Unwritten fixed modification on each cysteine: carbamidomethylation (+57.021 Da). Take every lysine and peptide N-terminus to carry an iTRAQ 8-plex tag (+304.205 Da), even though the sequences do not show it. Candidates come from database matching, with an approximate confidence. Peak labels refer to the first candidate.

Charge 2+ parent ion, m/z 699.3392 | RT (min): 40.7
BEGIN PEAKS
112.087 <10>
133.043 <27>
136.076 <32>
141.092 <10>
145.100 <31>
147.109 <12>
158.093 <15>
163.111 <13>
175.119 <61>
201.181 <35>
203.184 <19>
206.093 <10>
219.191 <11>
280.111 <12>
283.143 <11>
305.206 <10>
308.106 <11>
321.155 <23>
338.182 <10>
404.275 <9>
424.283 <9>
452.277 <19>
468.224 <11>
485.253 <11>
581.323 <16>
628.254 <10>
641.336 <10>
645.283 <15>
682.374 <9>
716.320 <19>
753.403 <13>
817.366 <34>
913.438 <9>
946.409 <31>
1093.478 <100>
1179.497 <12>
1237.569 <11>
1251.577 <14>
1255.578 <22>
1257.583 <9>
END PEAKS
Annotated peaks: 175.119 [y1 +R], 338.182 [y2 +Y], 485.253 [y3 +F], 645.283 [y4 +C], 716.320 [y5 +A], 817.366 [y6 +T], 946.409 [y7 +E], 452.277 [b1 +F], 581.323 [b2 +E], 682.374 [b3 +T], 753.403 [b4 +A], 913.438 [b5 +C], 158.093 [y1-NH3], 321.155 [y2-NH3], 468.224 [y3-NH3], 628.254 [y4-NH3], 424.283 [a1], 280.111 [int(CF-CO)], 308.106 [int(CF)], 112.087 [imm(R-NH3)], 133.043 [imm(C(cam))], 136.076 [imm(Y)]
Sequence: FETACFYR
Est. probability: 99%
Modifications: only the fixed ones | Elemental formula: C57[13C]7H92N15[15N]O17S | Calculated mass: 1396.6752 Da | Bonds covered: 7 of 7 | Order not shown by the fragments: none

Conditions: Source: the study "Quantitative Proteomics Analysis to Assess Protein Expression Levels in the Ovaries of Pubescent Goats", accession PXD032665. Species of origin: Capra hircus. The study compares ovarian protein abundance between prepubertal and pubertal goats of an indigenous breed to find proteins linked to puberty onset. Left ovaries from three prepubertal and three pubertal goats were labelled with iTRAQ, pooled and analysed together by LC-MS/MS. Conditions of this sample: strain: Anhui white goat; material: ovary; itraq mix: prepubertal and pubertal ovaries. The digesting enzyme was trypsin. Acquisition instrument: Q Exactive HF.